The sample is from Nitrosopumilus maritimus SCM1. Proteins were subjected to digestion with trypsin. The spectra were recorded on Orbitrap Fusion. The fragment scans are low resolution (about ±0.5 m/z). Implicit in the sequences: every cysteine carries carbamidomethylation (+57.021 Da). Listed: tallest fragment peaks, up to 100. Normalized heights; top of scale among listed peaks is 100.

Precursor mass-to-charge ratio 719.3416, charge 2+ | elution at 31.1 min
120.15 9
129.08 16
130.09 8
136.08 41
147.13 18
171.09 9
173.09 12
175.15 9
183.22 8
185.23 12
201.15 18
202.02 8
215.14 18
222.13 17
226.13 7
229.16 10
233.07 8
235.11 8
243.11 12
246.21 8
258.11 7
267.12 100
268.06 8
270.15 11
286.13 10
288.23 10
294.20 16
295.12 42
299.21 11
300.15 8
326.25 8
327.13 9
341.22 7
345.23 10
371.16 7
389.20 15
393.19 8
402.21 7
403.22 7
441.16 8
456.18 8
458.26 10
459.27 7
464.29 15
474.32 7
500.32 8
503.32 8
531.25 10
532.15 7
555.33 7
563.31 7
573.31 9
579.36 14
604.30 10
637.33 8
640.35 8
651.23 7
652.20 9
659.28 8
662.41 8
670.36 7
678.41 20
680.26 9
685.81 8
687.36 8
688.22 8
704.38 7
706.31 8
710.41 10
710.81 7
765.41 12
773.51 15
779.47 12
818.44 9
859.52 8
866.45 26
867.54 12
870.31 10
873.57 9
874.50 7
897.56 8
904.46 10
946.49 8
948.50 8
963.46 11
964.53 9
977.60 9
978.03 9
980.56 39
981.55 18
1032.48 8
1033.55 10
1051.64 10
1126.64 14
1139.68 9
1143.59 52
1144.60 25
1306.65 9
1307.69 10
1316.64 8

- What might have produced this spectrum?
  MYYNSTVDAVFK
Confidence: 0.99

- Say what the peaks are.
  {"immonium F": 120.15, "y1-H2O": 129.08, "immonium Y": 136.08, "y1": 147.13, "a2": 267.12, "y2": 294.20, "b2": 295.12, "y3": 393.19, "b3-NH3": 441.16, "b3": 458.26, "y4": 464.29, "b4-NH3": 555.33, "y10-H2O^2": 563.31, "y5": 579.36, "b5": 659.28, "y6": 678.41, "precursor-H2O^2": 710.41, "y7": 779.47, "b7": 859.52, "y8": 866.45, "y8 13C": 867.54, "a8": 946.49, "y9-NH3": 963.46, "y9": 980.56, "y9 13C": 981.55, "y10": 1143.59, "y11": 1306.65}

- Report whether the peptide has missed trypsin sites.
  No, none.

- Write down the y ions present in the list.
  y1, y2, y3, y4, y5, y6, y7, y8, y9, y10 and y11.